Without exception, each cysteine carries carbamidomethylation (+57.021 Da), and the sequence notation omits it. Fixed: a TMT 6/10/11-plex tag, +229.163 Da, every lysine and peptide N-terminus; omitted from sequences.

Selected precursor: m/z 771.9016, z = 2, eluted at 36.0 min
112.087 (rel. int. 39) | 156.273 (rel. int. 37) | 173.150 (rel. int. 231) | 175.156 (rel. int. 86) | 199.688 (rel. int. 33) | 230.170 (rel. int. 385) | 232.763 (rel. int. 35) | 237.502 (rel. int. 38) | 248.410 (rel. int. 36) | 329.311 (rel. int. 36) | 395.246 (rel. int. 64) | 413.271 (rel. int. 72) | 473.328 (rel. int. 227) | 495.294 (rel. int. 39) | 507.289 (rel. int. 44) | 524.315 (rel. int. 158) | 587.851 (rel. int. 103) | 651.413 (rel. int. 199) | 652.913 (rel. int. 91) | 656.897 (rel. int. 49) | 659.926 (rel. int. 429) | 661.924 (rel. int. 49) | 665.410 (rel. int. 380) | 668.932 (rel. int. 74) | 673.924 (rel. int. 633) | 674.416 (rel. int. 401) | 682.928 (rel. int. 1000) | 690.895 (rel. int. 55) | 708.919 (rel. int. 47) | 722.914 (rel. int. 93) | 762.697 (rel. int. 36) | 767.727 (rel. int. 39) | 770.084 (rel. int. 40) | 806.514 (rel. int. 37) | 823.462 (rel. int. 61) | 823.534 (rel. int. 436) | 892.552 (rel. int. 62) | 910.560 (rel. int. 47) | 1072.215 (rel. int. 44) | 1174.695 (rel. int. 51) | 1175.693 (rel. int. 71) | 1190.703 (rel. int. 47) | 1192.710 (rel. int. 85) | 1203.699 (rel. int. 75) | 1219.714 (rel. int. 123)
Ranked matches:
1) S(ph)RS(ph)PPRPK: 0.90
Share of listed intensity explained: 20%; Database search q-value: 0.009; Protein match: Splicing factor Cactin (CACTIN, Q8WUQ7); Location: 71-78
What each peak is: imm. R-NH3 at 112.087; whole tag at 230.170; y2 at 473.328; prec-H3PO4^2 at 722.914; y5-NH3 at 806.514; y5 at 823.534; y6-H3PO4 at 892.552

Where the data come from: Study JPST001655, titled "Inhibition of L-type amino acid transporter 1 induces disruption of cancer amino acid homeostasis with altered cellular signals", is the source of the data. Source organism: Homo sapiens. Phosphoproteomics of three human biliary tract cancer cell lines treated briefly with the LAT1 inhibitor JPH203 versus untreated controls. Cells were treated for 15 or 30 minutes to find immediate phosphorylation signaling changes. Experimental condition: material: biliary tract cancer cells; strain: KKU-100; time: 15 min; extract: Fe(III)-IMAC phosphopeptide enrichment. The peptides come from proteins digested with trypsin. Data were collected on Q Exactive.